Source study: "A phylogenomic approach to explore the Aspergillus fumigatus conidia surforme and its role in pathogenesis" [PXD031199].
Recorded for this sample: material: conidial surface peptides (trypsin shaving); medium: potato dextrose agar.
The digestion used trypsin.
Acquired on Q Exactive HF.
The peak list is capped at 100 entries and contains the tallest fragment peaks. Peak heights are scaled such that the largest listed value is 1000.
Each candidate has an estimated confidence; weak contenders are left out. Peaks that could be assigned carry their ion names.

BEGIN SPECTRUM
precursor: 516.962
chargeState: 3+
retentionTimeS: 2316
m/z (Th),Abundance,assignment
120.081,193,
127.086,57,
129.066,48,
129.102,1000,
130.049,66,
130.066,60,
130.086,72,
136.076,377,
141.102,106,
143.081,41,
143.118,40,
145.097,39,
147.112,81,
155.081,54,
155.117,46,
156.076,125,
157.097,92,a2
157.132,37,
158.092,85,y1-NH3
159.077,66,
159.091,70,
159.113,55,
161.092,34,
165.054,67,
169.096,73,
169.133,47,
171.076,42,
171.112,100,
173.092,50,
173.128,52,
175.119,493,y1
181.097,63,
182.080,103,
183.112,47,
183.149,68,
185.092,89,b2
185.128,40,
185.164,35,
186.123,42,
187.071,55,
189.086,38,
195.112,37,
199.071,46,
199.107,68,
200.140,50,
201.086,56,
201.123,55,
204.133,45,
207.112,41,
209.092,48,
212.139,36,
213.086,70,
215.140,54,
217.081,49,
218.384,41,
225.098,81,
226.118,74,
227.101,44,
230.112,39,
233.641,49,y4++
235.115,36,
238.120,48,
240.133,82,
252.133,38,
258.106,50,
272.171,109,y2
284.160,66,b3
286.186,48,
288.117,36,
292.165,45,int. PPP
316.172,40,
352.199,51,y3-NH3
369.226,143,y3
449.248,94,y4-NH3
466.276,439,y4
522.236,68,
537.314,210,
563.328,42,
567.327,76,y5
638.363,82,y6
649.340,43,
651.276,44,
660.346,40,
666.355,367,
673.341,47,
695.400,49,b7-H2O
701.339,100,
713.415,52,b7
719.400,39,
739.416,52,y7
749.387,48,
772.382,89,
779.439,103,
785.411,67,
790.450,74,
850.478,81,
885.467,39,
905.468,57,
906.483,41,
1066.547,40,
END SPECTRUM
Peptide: SPVKISTPTATPPPR
Match probability: 99%
Runners-up: n/a
Chemical formula: C69H117N19O21; Theoretical neutral mass: 1547.8671 Da; Matched intensity: 24%; Backbone bonds with an ion: 10 of 14; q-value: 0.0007; Neutral mass: 1547.864 Da; Specificity: one end was not made by the enzyme; Stretches of unproven order: S1-P2, K4-T7